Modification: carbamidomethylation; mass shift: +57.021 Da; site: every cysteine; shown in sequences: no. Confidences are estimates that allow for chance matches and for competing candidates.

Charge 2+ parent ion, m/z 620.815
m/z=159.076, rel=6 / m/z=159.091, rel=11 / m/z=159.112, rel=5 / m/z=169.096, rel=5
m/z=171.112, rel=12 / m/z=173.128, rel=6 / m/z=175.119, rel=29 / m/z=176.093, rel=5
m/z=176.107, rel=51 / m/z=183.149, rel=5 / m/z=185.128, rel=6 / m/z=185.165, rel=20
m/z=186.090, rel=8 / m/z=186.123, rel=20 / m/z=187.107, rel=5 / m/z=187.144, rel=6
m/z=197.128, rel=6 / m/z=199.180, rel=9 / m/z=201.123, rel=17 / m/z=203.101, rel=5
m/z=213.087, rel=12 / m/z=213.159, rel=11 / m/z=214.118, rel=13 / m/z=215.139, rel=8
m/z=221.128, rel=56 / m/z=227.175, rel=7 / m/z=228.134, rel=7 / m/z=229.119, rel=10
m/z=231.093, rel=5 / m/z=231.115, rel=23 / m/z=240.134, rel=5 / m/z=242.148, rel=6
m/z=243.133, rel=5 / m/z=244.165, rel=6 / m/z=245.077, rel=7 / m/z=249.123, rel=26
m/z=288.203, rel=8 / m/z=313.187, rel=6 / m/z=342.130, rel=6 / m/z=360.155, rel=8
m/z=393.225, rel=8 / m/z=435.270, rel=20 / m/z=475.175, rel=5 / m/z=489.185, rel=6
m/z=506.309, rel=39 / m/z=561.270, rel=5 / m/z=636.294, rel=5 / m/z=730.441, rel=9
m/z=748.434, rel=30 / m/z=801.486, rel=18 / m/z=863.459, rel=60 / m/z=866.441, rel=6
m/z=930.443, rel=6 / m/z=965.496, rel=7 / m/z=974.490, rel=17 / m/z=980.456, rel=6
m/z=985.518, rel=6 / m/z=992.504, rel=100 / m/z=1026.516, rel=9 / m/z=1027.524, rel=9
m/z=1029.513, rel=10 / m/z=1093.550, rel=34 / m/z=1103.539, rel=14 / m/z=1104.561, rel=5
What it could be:
1. FTEDEIAFIR (almost certain)
Monoisotopic mass: 1239.6136 Da
Intensity explained: 52%
Bond coverage: 8 of 9
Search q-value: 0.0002
Stretches of unproven order: E5-I6
Identified fragments:
175.119	y1
185.128	int IA
215.139	int EI-CO
221.128	a2
231.115	b2-H2O
243.133	int EI
245.077	int ED
249.123	b2
288.203	y2
360.155	b3-H2O
435.270	y3
506.309	y4
748.434	y6
863.459	y7
974.490	y8-H2O
992.504	y8
1093.550	y9

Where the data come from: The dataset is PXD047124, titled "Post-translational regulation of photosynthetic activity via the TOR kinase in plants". Species: Nicotiana benthamiana. Sample conditions: material: leaf; treatment: biotin labelling; time: 30 min; extract: streptavidin enrichment of biotinylated proteins. Enzyme: trypsin. Run on Q Exactive, fragmented with HCD.